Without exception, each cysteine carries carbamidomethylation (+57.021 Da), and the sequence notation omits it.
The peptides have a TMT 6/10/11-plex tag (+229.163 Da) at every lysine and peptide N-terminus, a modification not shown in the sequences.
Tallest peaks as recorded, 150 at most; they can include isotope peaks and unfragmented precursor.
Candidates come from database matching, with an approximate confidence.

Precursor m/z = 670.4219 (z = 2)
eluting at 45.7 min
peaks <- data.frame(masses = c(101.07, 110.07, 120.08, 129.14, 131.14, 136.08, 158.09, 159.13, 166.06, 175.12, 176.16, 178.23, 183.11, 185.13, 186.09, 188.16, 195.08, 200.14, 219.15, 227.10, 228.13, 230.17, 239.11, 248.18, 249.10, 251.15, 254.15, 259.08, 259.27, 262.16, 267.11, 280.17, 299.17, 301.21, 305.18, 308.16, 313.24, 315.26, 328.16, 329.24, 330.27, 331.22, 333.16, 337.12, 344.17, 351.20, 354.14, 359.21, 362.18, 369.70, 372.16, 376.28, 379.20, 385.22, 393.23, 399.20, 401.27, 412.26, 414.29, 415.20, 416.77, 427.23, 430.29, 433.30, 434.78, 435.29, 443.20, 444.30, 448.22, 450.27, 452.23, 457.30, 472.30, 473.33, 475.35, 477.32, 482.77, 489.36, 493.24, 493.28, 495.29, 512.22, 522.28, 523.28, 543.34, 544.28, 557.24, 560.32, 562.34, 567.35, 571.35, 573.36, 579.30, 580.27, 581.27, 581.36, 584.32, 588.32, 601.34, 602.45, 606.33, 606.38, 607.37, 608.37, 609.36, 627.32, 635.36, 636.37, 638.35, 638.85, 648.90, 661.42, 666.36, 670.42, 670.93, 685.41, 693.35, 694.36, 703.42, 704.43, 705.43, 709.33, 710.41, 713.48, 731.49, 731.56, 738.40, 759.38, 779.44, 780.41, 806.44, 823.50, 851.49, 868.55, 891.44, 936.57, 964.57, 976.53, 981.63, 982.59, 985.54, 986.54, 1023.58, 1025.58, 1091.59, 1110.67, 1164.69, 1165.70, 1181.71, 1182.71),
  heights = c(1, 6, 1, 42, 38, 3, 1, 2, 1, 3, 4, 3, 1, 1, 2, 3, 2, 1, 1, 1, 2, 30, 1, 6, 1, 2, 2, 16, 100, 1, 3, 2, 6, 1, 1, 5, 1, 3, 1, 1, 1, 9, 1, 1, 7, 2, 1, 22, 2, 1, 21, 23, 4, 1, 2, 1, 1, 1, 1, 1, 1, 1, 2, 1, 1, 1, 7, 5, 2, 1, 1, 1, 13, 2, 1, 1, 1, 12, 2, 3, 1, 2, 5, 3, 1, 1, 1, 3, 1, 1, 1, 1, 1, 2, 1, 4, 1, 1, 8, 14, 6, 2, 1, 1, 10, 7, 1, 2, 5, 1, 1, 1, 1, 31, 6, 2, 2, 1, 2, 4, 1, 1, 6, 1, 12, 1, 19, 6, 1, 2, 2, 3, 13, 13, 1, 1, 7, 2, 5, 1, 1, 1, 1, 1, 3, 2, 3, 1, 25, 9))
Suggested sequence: EIHELIK, very strong, 99%
Mods: only the fixed ones
Mass error: +1.2 ppm
Share of listed intensity explained: 48%
Bond coverage: 6 of 6
Organism: Bacillus subtilis
Neutral mass: 1338.829 Da
Fragment ions: H immonium at 110.07, reporter at 129.14, reporter at 131.14, whole tag at 230.17, a1 at 331.22, b1 at 359.21, b4++ at 369.70, y1 at 376.28, y5++ at 434.78, a2 at 444.30, b2 at 472.30, y2 at 489.36, int(IHEL) at 493.28, a3 at 581.36, y3 at 602.45, b3 at 609.36, prec-H2O++ at 661.42, prec++ at 670.42, prec++ M+1 at 670.93, a4 at 710.41, y4-H2O at 713.48, y4 at 731.49, b4 at 738.40, a5 at 823.50, b5 at 851.49, y5 at 868.55, a6 at 936.57, b6 at 964.57, y6 at 981.63

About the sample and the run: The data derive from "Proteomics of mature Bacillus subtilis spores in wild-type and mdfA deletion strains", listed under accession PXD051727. Species: Bacillus subtilis PY79. Sample conditions: strain: PY79; material: mature spores; extract: high pH reversed-phase peptide fraction; fraction: 3. The enzyme used for digestion was trypsin. Mass spectrometer: Orbitrap Fusion.